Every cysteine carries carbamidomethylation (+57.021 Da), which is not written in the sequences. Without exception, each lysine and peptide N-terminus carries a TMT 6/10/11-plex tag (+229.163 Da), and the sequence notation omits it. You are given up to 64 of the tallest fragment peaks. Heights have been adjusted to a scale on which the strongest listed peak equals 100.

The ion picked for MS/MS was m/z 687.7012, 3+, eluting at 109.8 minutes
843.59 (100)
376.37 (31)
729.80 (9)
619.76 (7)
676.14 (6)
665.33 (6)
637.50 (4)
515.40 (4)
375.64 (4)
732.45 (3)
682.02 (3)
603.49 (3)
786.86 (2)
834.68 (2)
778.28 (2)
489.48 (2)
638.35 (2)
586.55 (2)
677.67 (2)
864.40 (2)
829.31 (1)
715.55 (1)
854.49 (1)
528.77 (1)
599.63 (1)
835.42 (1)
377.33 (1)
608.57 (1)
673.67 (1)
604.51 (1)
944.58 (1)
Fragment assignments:
376.37 → y1
377.33 → y1 M+1
489.48 → y2
515.40 → b3
603.49 → y3
604.51 → y3 M+1
665.33 → b10^2
682.02 → precursor-18^3
729.80 → b11^2
732.45 → y4
786.86 → b12^2
834.68 → b13-18^2
843.59 → b13^2
Hits:
1. DVAPLEDSCLENIK (0.90)
Error: -2.3 ppm; Matched intensity: 80%; Protein: Dynein axonemal heavy chain 7 (DNAH7, A0A671W003); Position in protein: 62-75; Residues whose order the peaks leave open: D1-A3, P4-L10

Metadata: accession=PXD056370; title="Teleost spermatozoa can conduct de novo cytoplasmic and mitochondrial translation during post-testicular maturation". Biological source: Sparus aurata. For digestion, trypsin was used. The fragments were produced by CID. Fragment masses are of low resolution, good to about 0.5 m/z.